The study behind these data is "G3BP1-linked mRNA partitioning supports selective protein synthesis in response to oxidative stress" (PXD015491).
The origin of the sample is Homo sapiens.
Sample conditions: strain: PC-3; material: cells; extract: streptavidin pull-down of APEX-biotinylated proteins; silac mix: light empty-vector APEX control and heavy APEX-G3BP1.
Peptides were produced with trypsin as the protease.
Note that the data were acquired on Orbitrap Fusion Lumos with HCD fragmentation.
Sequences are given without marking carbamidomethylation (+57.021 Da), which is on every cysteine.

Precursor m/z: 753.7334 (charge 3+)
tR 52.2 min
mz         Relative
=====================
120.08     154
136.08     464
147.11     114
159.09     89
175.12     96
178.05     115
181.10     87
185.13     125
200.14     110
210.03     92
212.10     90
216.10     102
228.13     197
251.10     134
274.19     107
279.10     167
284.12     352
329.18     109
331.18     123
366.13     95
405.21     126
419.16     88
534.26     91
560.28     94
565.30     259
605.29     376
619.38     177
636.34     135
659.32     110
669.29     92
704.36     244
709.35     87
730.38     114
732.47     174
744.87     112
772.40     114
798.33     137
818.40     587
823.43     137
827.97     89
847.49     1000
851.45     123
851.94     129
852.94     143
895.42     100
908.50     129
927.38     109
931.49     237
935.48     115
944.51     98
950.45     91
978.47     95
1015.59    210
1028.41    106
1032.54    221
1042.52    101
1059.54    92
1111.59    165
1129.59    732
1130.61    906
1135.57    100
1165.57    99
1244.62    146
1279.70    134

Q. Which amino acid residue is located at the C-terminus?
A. R (arginine).

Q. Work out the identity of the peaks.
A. 185.13: y1+; 405.21: y3+; 534.26: y4+; 605.29: y5+; 704.36: y6+; 818.40: y7+; 931.49: y8+; 1032.54: y9+; 1129.59: y10+; 565.30: y10++; 1244.62: y11+; 619.38: b5+; 732.47: b6+; 847.49: b7+; 1015.59: b9+; 1130.61: b10+; 1111.59: y10-H2O+; 200.14: internal-LN-CO; 228.13: internal-LN; 284.12: internal-DPA; 329.18: internal-TLN; 136.08: Y immonium

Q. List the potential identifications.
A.
1. ER[Label:13C(6)15N(4)]PIILDPADPTLNVAEGYR[Label:13C(6)15N(4)] - 0.99

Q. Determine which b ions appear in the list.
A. b5, b6, b7, b9 and b10.

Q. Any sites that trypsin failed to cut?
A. No, none.